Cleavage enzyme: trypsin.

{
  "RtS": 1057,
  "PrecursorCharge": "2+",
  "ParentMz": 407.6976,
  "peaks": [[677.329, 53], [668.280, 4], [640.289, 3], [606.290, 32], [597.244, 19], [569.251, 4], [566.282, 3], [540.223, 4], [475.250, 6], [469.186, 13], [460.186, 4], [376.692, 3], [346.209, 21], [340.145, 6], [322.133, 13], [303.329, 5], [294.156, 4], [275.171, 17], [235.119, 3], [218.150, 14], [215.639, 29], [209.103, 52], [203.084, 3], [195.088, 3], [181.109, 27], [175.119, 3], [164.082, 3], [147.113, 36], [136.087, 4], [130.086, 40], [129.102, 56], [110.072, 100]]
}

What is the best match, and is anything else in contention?
HAMEAGAK
Certainty: 99%

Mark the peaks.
[(147.113, "y1"), (218.150, "y2"), (275.171, "y3"), (346.209, "y4"), (475.250, "y5"), (606.290, "y6"), (677.329, "y7"), (209.103, "b2"), (340.145, "b3"), (469.186, "b4"), (540.223, "b5"), (597.244, "b6"), (668.280, "b7"), (129.102, "y1-H2O"), (130.086, "y1-NH3"), (322.133, "b3-H2O"), (181.109, "a2"), (569.251, "a6"), (640.289, "a7"), (203.084, "int AM"), (110.072, "imm(H)")]

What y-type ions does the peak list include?
y1, y2, y3, y4, y5, y6 and y7.

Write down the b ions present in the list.
b2, b3, b4, b5, b6 and b7.